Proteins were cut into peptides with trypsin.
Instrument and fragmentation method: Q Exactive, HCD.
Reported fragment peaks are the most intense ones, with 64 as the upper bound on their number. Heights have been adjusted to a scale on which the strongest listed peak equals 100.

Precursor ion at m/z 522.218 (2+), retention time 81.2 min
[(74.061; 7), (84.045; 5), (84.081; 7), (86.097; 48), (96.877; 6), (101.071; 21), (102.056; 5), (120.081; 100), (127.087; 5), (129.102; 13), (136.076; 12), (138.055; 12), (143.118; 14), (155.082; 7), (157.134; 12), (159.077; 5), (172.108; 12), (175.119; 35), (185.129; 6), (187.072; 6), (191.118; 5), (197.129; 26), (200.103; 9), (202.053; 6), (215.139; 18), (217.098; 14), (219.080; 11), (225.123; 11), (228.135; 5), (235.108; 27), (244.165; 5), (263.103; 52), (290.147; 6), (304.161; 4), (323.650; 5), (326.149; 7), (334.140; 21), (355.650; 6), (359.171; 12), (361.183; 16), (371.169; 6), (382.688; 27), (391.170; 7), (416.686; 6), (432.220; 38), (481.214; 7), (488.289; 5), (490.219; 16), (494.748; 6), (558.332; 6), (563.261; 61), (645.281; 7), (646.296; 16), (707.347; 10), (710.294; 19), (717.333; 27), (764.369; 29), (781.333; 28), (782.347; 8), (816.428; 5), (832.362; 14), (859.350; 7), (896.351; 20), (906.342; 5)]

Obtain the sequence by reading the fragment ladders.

The 2+ precursor ion, m/z 522.218, has neutral mass 1042.421 Da.

The y-ion series, read from the C-terminus, with a start of 19.018 (water plus a proton):
y1 175.119: +156.101 = R
y2 290.147: +115.028 = D
y3 361.183: +71.036 = A
y4 432.220: +71.037 = A
y5 563.261: +131.041 = M
y6 710.294: +147.033 = M(+15.99)
y7 781.333: +71.039 = A
y8 896.351: +115.018 = D
Interval from the last y ion to the full peptide (MH+): 147.08 = F

b ladder from the N-terminus, baseline proton = 1.007:
b2 263.103: +262.096 = a gap that may be D + F, or M + M (this step gives no order)
b3 334.140: +71.037 = A

The peptide assignment is FDAM[Oxidation]MAADR, for which the calculated mass is 1042.421 Da.

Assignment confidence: 0.98
Marked peaks:
| m/z | ion |
|---|---|
| 175.119 | y1 |
| 290.147 | y2 |
| 361.183 | y3 |
| 432.220 | y4 |
| 563.261 | y5 |
| 710.294 | y6 |
| 355.650 | y6++ |
| 781.333 | y7 |
| 391.170 | y7++ |
| 896.351 | y8 |
| 263.103 | b2 |
| 334.140 | b3 |
| 646.296 | y6-CH4SO |
| 323.650 | y6-CH4SO++ |
| 717.333 | y7-CH4SO |
| 359.171 | y7-CH4SO++ |
| 832.362 | y8-CH4SO |
| 235.108 | a2 |
| 490.219 | parent-CH4SO++ |
| 159.077 | int DA-CO |
| 187.072 | int DA |
| 219.080 | int AM[Oxidation] |
| 120.081 | F immonium |